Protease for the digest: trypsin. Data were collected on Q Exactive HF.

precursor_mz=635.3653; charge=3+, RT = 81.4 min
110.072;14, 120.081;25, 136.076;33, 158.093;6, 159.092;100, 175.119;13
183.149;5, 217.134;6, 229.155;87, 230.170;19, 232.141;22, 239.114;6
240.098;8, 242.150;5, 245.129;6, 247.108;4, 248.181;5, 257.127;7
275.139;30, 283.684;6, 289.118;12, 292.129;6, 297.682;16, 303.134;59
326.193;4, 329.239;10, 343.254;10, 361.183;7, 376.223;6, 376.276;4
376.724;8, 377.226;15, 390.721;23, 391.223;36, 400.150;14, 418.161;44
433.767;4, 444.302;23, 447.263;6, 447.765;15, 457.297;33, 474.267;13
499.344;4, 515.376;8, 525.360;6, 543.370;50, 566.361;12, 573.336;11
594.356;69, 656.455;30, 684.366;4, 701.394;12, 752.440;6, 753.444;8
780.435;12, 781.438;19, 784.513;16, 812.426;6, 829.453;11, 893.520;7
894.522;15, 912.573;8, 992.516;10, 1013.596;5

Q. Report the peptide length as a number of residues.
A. It has 14 residues.

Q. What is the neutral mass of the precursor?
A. Neutral mass: 1903.074 Da; formula: (m/z − 1.00728) × 3.

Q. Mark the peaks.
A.
175.119: y1
232.141: y2
361.183: y3
474.267: y4
573.336: y5
701.394: y6
829.453: y7
992.516: y8
343.254: b1
444.302: b2
543.370: b3
656.455: b4
784.513: b5
912.573: b6
158.093: y1-NH3
684.366: y6-NH3
812.426: y7-NH3
525.360: b3-H2O
515.376: a3
136.076: immonium Y
230.170: cleaved tag

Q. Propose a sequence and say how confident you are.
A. [+229.1629]-LTVLQQYQQVLEGR (confidence 99%)
Another precursor seems to contribute: [+229.1629]-VQHWLFPI, charge 2, m/z 634.87; its peaks: y2 229.155, y3 376.223, b2 457.297, b3 594.356, b4 780.435, b5 893.520